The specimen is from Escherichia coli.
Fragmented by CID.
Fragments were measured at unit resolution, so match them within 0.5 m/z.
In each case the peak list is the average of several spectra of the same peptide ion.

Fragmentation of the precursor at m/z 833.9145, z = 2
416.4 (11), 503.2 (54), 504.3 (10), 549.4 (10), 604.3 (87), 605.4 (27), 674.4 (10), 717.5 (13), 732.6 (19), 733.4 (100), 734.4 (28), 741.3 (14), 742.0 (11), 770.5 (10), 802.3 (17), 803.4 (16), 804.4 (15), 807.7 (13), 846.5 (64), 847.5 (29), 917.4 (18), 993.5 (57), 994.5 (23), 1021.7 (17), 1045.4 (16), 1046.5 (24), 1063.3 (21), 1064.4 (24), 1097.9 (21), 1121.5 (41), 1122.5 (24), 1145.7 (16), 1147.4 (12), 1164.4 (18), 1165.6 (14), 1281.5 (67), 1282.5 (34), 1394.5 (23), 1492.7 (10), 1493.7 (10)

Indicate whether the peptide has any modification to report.
Yes, namely carbamidomethylation on C5.

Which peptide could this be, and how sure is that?
NASLC(+57.02)QFLETSLQR
How sure: almost certain
Could also be: n/a

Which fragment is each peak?
  503.2 y4
  504.3 y4 13C
  604.3 y5
  605.4 y5 13C
  733.4 y6
  734.4 y6 13C
  741.3 y12(2+)
  846.5 y7
  847.5 y7 13C
  917.4 b8-NH3
  993.5 y8
  994.5 y8 13C
  1045.4 b9-H2O
  1063.3 b9
  1121.5 y9
  1122.5 y9 13C
  1147.4 b10-NH3
  1164.4 b10
  1165.6 b10 13C
  1281.5 y10
  1282.5 y10 13C
  1394.5 y11
  1492.7 b13
  1493.7 b13 13C

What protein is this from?
Sensor histidine kinase RcsC (rcsC, P0DMC5), residues 715 to 728.

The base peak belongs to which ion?
The peak at m/z 733.4 belongs to y6, i.e. the last 6 residues (ETSLQR), charge 1+.